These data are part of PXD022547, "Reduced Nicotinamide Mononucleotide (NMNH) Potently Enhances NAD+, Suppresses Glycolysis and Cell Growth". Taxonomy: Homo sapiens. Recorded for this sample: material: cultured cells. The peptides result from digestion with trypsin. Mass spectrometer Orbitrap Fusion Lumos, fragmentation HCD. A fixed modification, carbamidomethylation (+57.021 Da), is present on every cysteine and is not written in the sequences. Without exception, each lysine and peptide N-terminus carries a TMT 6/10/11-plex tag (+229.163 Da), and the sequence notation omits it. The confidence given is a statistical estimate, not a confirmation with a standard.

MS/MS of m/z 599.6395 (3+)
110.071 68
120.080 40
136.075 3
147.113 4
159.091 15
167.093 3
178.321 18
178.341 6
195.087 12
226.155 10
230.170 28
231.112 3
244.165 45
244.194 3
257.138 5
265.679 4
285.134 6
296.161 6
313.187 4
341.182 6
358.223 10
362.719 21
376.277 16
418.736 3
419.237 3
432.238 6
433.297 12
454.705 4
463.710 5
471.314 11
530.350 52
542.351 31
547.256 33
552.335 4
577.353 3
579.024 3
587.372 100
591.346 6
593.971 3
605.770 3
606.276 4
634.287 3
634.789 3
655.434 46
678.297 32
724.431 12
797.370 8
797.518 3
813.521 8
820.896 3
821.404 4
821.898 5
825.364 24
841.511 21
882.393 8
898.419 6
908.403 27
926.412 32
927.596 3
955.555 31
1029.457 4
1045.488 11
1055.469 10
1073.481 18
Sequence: SDDMFTFHGPGK, confident
Modified residues: only the fixed ones
Elemental formula: C75[13C]8H123N17[15N]2O23S
Cleavages seen: 9 of 11
Protein's organism: Homo sapiens
Neutral mass: 1795.897 Da
Assignments: y1 376.277, y2 433.297, y3 530.350, y3(2+) 265.679, y4 587.372, y5 724.431, y5(2+) 362.719, b3 547.256, b4 678.297, b5 825.364, b6 926.412, b7 1073.481, b8(2+) 605.770, b9(2+) 634.287, b6-H2O 908.403, b7-H2O 1055.469, a5 797.370, a6 898.419, a7 1045.488, int HG-CO 167.093, int HG 195.087, int FH-CO 257.138, int FH 285.134, immonium H 110.071, immonium F 120.080, whole tag 230.170, b8(2+) isotope 606.276, b9(2+) isotope 634.789